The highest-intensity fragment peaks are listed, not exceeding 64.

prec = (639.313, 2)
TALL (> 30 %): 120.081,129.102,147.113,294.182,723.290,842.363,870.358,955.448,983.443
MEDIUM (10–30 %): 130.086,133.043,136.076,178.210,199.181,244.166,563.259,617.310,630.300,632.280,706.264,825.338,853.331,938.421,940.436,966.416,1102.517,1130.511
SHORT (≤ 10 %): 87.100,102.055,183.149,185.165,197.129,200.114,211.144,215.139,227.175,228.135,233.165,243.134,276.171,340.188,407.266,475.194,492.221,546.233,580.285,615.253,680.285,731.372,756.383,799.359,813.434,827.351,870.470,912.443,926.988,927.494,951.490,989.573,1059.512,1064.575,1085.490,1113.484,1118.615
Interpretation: not identified
Neutral mass: 1276.611 Da

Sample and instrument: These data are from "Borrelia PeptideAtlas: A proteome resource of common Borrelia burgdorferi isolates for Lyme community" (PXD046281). This one is from Borreliella burgdorferi. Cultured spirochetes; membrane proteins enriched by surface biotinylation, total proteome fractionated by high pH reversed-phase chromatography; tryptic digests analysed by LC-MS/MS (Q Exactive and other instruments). Recorded for this sample: run type: fraction series; strain: B31-5A4; extract: total proteome, high pH reversed-phase fractionation; fraction: fraction 9.